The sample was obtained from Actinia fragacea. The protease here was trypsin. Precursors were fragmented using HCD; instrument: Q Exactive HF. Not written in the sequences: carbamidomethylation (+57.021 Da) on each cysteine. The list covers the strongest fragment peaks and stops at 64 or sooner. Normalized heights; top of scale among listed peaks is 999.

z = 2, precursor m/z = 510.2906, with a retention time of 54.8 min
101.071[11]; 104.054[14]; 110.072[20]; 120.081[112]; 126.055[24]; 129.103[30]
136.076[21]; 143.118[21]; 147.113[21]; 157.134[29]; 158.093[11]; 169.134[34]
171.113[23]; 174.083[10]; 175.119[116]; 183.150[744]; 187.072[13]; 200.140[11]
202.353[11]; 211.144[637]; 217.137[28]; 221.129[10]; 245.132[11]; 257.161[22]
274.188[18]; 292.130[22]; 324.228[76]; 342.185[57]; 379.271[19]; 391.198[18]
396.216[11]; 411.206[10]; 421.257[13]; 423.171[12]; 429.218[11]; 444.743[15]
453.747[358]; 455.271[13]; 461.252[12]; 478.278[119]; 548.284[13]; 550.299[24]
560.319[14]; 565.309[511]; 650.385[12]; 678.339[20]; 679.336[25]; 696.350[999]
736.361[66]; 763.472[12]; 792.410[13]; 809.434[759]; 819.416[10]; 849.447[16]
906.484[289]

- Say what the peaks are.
  * 175.119 = y1 +R
* 274.188 = y2 +V
* 421.257 = y3 +F
* 478.278 = y4 +G
* 565.309 = y5 +S
* 696.350 = y6 +M
* 809.434 = y7 +L
* 906.484 = y8 +P
* 453.747 = y8²⁺
* 211.144 = b2 +LP
* 324.228 = b3 +L
* 455.271 = b4 +M
* 158.093 = y1-NH3
* 257.161 = y2-NH3
* 461.252 = y4-NH3
* 548.284 = y5-NH3
* 678.339 = y6-H2O
* 792.410 = y7-NH3
* 396.216 = y7-H2O²⁺
* 444.743 = y8-H2O²⁺
* 183.150 = a2
* 217.137 = internal LM-CO
* 245.132 = internal LM
* 292.130 = internal SGF
* 342.185 = internal PLM
* 391.198 = internal SGFV
* 423.171 = internal MSGF
* 429.218 = internal PLMS
* 104.054 = Imm-M
* 120.081 = Imm-F

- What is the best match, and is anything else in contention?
  LPLMSGFVR
Certainty: 0.99
Runners-up: none in contention

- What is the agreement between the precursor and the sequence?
  The error is +3.2 ppm relative to the theoretical m/z of 510.2890.

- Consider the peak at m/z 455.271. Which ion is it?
  The peak at m/z 455.271 is the ion b4, which here means the first 4 residues (LPLM), charge 1+.

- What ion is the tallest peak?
  The ion y6 gives the peak at m/z 696.350; it corresponds to the last 6 residues (MSGFVR), charge 1+.